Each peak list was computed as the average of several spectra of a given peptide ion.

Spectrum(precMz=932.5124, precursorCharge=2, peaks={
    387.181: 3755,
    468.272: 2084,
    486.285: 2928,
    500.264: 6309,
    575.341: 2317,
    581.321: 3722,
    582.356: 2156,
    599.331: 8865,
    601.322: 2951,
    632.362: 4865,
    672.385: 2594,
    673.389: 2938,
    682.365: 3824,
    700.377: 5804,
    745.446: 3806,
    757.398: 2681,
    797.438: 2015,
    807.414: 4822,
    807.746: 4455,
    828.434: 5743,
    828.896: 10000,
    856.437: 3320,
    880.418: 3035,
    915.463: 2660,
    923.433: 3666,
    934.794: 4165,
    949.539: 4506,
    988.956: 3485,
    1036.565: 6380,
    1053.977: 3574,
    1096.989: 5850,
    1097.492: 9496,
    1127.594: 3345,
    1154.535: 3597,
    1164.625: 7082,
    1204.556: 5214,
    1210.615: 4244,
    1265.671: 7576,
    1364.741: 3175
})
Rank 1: GETVLVTGASGFIGSTLVR, almost certain, 99%
PTMs: none | Matched intensity: 50% | Stretches of unproven order: G1-V4, G11-F12, S15-R19
Interpreted peaks: b4 at 387.181 | b5 at 500.264 | y5 at 575.341 | b6-H2O at 581.321 | b6 at 599.331 | y6 at 632.362 | a7 at 672.385 | b7-H2O at 682.365 | b7 at 700.377 | y7 at 745.446 | b8 at 757.398 | b9 at 828.434 | b10 at 915.463 | y9 at 949.539 | y10 at 1036.565 | y12 at 1164.625 | y13 at 1265.671 | y14 at 1364.741

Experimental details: The sample comes from Zea mays. The peptide ions were fragmented by CID.